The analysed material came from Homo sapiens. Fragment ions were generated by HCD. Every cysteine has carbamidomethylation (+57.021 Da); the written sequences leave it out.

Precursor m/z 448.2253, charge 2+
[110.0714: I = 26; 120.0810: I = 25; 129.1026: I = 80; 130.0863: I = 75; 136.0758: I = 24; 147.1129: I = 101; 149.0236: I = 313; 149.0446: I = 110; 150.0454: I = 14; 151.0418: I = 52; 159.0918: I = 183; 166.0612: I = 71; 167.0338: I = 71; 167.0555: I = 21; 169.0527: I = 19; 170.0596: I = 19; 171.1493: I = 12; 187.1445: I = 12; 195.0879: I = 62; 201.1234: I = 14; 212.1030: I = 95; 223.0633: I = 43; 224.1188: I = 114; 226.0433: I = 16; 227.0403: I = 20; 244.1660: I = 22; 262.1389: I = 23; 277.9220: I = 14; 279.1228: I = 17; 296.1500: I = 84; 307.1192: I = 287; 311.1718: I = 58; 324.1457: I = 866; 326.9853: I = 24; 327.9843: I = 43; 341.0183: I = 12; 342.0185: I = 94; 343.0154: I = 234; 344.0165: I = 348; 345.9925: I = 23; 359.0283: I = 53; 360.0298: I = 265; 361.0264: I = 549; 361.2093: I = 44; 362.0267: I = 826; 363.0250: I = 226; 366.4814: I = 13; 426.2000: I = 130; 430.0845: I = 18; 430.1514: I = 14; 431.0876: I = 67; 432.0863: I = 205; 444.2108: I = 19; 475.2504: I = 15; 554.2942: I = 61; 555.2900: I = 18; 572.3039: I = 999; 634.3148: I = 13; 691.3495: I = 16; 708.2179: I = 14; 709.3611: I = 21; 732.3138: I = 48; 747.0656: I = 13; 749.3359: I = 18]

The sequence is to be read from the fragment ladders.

The precursor, m/z 448.2253 with charge state 2+, has neutral mass 894.436 Da.

The y-ion series, read from the C-terminus, with a start of 19.018 (water plus a proton):
y1 147.1129: +128.0951 = K
y2 262.1389: +115.0260 = D
y3 361.2093: +99.0704 = V
y4 475.2504: +114.0411 = N
y5 572.3039: +97.0535 = P
y6 709.3611: +137.0572 = H
Spacing between the final y ion and MH+: 186.08 = W

b series, read from the N-terminus, starting from a proton (1.007):
b2 324.1457: +323.1384 = a gap consistent with H + W
b ion 634.3148: +310.1691 = unidentified residues
b ion 749.3359: +115.0211 = D
Final b -> MH+ less water: 128.10 = K

Match: WHPNVDK, calculated mass 894.435 Da.

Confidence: very strong
Fragment assignments:
y5: 572.3039
b2: 324.1457
imm(W): 159.0918
int PNVD: 426.2000
y1: 147.1129
a2: 296.1500
y1-H2O: 129.1026
y1-NH3: 130.0863
y5-H2O: 554.2942
int PNV: 311.1718
b6-NH3: 732.3138
y3: 361.2093
imm(H): 110.0714
y2: 262.1389
y6: 709.3611
b6: 749.3359
y6-H2O: 691.3495
y4: 475.2504
b5: 634.3148